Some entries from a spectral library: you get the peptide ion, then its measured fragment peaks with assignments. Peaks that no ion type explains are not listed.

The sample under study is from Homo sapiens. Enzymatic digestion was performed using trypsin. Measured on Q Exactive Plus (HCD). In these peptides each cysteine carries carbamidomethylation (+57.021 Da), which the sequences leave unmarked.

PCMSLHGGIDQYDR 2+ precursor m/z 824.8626
110.0711 4 immonium H
133.0426 2 immonium C(cam)
175.1188 31 y1
230.0953 13 a2
258.0905 44 b2
290.1459 3 y2
379.1104 3 internal CMS
389.1302 20 b3
448.1690 2 a4
453.2048 4 y3
458.1495 11 b4-H2O
469.2194 2 internal MSLH
476.1622 21 b4
530.7435 13 y9^2+
561.2502 11 a5
571.2391 10 b5-H2O
581.2670 38 y4
589.2470 10 b5
630.7993 5 y11^2+
698.3098 20 a6
708.2911 5 b6-H2O
726.3062 38 b6
737.8096 2 b13^2+
755.3278 3 a7
767.3270 3 y13-H2O^2+
767.8284 3 y13-NH3^2+
776.3379 37 y13^2+
783.3266 9 b7
815.8560 20 parent-H2O^2+
816.3548 25 parent-NH3^2+
840.3561 4 b8
866.3997 22 y7
906.4030 2 y8-NH3
923.4208 100 y8
953.4333 6 b9
1060.4803 94 y9
1068.4619 19 b10
1173.5671 23 y10
1196.5123 3 b11
1242.5947 3 y11-H2O
1260.5956 29 y11
1359.5913 3 b12
1391.6367 26 y12
1474.6106 15 b13
1551.6750 3 y13
Confidence: very strong

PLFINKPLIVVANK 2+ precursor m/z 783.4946
120.0810 41 immonium F
129.1023 69 y1-H2O
147.1127 28 y1
183.1498 43 a2
211.1439 67 b2
261.1570 48 y2
332.1933 46 y3
358.2124 78 b3
471.2954 29 b4
678.4261 56 y12^2+
713.4344 17 b6
734.9677 20 y13^2+
774.9835 25 parent-NH3^2+
853.5477 100 y8
981.6356 24 y9
1036.6718 20 b9
1095.6952 48 y10
1135.7188 18 b10
1208.7758 27 y11
Confidence: very strong

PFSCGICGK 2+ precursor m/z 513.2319
120.0808 32 immonium F
129.1021 48 y1-H2O
130.0862 7 y1-NH3
133.0433 8 immonium C(cam)
147.1129 11 y1
204.1343 13 y2
217.1335 90 a2
245.1291 27 b2
305.0907 6 internal SCG
331.1434 4 internal CGI
332.1597 4 b3
364.1648 47 y3
418.1745 4 internal SCGI
477.2471 4 y4
534.2712 16 y5
694.2958 13 y6
781.3328 100 y7
910.3880 5 y8-H2O
928.4003 60 y8
Confidence: very strong